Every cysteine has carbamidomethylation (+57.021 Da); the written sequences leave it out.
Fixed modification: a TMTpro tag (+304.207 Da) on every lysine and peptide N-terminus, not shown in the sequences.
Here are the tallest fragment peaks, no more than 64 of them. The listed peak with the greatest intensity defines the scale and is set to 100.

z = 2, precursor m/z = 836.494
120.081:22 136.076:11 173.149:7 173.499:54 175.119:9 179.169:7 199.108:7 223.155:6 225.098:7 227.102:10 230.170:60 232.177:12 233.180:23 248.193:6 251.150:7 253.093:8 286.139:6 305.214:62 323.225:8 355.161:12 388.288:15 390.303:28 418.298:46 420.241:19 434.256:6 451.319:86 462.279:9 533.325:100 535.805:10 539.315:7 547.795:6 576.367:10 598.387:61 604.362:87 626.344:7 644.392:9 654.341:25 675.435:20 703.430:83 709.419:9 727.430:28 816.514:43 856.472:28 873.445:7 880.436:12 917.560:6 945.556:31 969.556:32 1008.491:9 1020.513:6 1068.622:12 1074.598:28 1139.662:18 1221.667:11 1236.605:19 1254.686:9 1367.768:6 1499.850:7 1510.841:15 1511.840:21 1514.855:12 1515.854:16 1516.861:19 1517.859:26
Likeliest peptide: LDAVLEEFK
Assignment confidence: 99%
Mods: only the fixed ones; Chemical formula: C65[13C]14H128N12[15N]4O22; Calculated mass: 1670.9740 Da; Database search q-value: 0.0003
Explained peaks:
120.081 22 immonium F
136.076 11 n/a
173.149 7 n/a
173.499 54 n/a
175.119 9 n/a
179.169 7 n/a
199.108 7 n/a
223.155 6 n/a
225.098 7 n/a
227.102 10 n/a
230.170 60 n/a
232.177 12 n/a
233.180 23 n/a
248.193 6 n/a
251.150 7 n/a
253.093 8 n/a
286.139 6 int(DAV)
305.214 62 intact tag
323.225 8 n/a
355.161 12 n/a
388.288 15 n/a
390.303 28 a1
418.298 46 b1
420.241 19 n/a
434.256 6 n/a
451.319 86 y1
462.279 9 n/a
533.325 100 b2
535.805 10 n/a
539.315 7 n/a
547.795 6 n/a
576.367 10 a3
598.387 61 y2
604.362 87 b3
626.344 7 n/a
644.392 9 n/a
654.341 25 n/a
675.435 20 a4
703.430 83 b4
709.419 9 y3-18
727.430 28 y3
816.514 43 b5
856.472 28 y4
873.445 7 n/a
880.436 12 n/a
917.560 6 a6
945.556 31 b6
969.556 32 y5
1008.491 9 n/a
1020.513 6 n/a
1068.622 12 y6
1074.598 28 b7
1139.662 18 y7
1221.667 11 b8
1236.605 19 n/a
1254.686 9 y8
1367.768 6 n/a
1499.850 7 n/a
1510.841 15 n/a
1511.840 21 n/a
1514.855 12 n/a
1515.854 16 n/a
1516.861 19 n/a
1517.859 26 n/a

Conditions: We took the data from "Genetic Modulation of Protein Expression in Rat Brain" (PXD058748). Sample origin: Rattus norvegicus. The sample: material: whole brain. The digesting enzyme was trypsin. Spectra from Orbitrap Fusion, fragmentation method HCD.